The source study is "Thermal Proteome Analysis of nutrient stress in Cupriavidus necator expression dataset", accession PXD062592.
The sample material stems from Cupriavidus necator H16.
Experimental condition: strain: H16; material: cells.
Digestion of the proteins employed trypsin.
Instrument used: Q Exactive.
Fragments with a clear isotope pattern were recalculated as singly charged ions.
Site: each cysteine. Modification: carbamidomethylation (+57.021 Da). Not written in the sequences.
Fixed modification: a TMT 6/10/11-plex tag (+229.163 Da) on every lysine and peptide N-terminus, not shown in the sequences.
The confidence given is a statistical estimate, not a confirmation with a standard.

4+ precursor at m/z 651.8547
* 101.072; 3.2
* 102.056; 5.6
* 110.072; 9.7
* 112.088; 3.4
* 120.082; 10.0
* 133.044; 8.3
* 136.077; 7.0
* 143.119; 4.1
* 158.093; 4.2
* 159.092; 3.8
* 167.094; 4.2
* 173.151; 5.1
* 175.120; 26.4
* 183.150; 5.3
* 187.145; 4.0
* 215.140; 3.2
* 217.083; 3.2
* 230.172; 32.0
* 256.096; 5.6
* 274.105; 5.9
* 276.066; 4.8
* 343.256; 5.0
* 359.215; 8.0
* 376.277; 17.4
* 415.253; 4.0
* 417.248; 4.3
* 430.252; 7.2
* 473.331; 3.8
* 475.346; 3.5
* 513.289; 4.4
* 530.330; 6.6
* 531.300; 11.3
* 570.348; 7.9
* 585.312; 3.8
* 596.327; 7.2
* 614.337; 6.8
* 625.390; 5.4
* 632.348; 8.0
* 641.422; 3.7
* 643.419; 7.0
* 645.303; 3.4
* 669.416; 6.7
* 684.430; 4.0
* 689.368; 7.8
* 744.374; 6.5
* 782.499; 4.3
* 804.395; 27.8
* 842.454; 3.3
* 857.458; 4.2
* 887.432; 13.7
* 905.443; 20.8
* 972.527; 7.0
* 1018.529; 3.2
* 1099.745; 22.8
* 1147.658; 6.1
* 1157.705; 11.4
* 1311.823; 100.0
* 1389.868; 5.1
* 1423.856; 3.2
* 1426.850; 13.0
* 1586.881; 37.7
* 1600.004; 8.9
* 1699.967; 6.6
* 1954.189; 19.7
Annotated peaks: 102.056 [E immonium]; 112.088 [R-NH3 immonium]; 133.044 [C(cam) immonium]; 158.093 [y1-NH3]; 175.120 [y1]; 187.145 [internal TL-CO]; 215.140 [internal TL]; 217.083 [internal DT]; 230.172 [intact tag]; 256.096 [internal TGD-H2O]; 274.105 [internal TGD]; 276.066 [internal CD]; 359.215 [b1]; 417.248 [y3]; 430.252 [b2]; 513.289 [b3-H2O]; 530.330 [y4]; 531.300 [b3]; 570.348 [internal PDK]; 614.337 [b4-H2O]; 632.348 [b4]; 643.419 [y5]; 669.416 [internal PDKV]; 689.368 [b5]; 782.499 [internal PDKVI]; 804.395 [b6]; 887.432 [b7-H2O]; 905.443 [b7]; 1018.529 [b8]; 1099.745 [y7]; 1311.823 [y9]; 1426.850 [y10]; 1586.881 [y11]; 1699.967 [y12]
Possible identities:
* EATTGDTLCDPDKVIILER (0.99)
Chemical formula: C106[13C]8H192N26[15N]2O38S; Theoretical neutral mass: 2603.3882 Da; Error: +0.6 ppm; Backbone bonds with an ion: 15 of 18; Species: Cupriavidus necator; Neutral mass: 2603.390 Da; Order taken from the database: P11-D12, K13-V14, L17-E18